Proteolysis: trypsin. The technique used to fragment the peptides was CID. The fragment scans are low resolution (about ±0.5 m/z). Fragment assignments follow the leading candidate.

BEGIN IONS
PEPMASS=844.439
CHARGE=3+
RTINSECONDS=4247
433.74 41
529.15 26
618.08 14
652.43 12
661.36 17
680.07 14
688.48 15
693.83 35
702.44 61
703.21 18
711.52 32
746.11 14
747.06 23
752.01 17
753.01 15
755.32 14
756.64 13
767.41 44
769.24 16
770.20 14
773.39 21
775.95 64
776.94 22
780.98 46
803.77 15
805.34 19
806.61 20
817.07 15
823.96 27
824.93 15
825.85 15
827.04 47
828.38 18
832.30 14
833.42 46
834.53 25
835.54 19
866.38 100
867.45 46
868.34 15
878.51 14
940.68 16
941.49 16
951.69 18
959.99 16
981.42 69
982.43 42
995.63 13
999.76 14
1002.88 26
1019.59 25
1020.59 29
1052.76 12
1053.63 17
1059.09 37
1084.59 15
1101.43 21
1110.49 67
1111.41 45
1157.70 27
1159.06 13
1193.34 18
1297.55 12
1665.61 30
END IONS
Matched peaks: 433.74: y8²⁺, 618.08: b11²⁺, 702.44: b13-H2O²⁺, 711.52: b13²⁺, 769.24: y7, 773.39: y14²⁺, 775.95: b14²⁺, 833.42: b15²⁺, 866.38: y8, 867.45: y8 iso1, 878.51: y16²⁺, 959.99: y17²⁺, 981.42: y9, 982.43: y9 iso1, 1052.76: y19²⁺, 1101.43: b20²⁺, 1110.49: y10, 1111.41: y10 iso1, 1157.70: b21²⁺, 1665.61: b15
Hits: {"KDALANYPNFTSVEDPPEIVLAK": 0.99}
PTMs: none; Calculated monoisotopic mass: 2530.2955 Da; Explained intensity: 47%; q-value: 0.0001; Precursor neutral mass: 2530.295 Da